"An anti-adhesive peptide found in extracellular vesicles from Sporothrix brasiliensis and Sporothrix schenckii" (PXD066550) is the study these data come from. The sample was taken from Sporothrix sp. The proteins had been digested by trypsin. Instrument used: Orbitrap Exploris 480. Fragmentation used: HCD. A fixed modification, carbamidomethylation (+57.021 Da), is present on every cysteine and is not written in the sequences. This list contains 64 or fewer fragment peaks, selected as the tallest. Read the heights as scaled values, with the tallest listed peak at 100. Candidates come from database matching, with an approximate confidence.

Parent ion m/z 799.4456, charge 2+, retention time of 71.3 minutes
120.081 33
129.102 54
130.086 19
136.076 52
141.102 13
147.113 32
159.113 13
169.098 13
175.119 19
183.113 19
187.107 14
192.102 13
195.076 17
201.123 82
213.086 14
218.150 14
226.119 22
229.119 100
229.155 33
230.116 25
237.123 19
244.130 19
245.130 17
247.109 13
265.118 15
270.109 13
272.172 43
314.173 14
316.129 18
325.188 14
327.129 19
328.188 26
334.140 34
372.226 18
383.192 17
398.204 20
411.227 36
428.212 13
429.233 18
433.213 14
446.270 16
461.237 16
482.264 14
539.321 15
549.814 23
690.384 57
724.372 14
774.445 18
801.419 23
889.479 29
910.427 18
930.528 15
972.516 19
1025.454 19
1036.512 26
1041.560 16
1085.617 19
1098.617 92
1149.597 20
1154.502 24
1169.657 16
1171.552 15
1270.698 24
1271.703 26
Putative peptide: DLVTAPAGVTLVEANK, firm
Mods: none
Theoretical neutral mass: 1596.8723 Da
Precursor mass error: +2.7 ppm
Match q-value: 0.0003
Protein match: Inosine-5'-monophosphate dehydrogenase (IMD1, A0ABP0C742)
Observed mass: 1596.877 Da
Peaks accounted for:
- 129.102: y1-H2O+
- 130.086: y1-NH3+
- 147.113: y1+
- 201.123: a2+
- 226.119: internal-PAG
- 229.119: b2+
- 244.130: y2-NH3+
- 325.188: internal-PAGV
- 328.188: b3+
- 411.227: b4-H2O+
- 429.233: b4+
- 461.237: y4+
- 482.264: b5-H2O+
- 539.321: internal-PAGVTL
- 549.814: y11++
- 774.445: y7+
- 930.528: y9+
- 1098.617: y11+
- 1169.657: y12+
- 1270.698: y13+
- 1271.703: y13+ isotope
Probably mixed in: YTSVLM(ox)AQPFEVAK [z=2] - y2+ 218.150, b2+ 265.118, y6+ 690.384, y8+ 889.479, y9+ 1036.512, y10+ 1149.597